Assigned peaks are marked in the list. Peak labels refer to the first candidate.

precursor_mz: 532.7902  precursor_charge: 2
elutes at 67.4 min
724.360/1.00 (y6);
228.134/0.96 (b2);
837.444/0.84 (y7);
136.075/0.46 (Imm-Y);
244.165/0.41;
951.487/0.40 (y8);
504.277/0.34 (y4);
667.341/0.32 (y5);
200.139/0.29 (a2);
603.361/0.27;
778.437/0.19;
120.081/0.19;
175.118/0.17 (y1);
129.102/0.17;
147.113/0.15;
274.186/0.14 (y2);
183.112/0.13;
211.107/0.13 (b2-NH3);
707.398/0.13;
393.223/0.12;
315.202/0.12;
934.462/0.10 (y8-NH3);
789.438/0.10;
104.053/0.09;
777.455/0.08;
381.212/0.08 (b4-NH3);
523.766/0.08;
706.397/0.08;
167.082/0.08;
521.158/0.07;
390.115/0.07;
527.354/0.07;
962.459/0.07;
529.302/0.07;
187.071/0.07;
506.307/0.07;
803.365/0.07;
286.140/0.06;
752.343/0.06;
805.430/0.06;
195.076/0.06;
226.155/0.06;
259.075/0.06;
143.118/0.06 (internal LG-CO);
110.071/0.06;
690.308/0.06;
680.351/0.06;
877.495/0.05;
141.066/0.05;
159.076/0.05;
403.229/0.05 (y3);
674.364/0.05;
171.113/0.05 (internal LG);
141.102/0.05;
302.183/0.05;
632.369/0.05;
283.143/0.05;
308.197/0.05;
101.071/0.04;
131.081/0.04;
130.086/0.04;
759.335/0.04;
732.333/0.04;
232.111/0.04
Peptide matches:
1) INLGYTEVR | 0.99
Chemical formula: C47H77N13O15 | Mass error: -0.3 ppm | Bonds covered: 8 of 8 | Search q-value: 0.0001 | Observed mass: 1063.566 Da | Order taken from the database: none

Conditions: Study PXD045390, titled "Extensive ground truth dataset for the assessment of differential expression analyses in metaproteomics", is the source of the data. The digestion used trypsin. Recorded with HCD fragmentation (instrument: Orbitrap Exploris 480).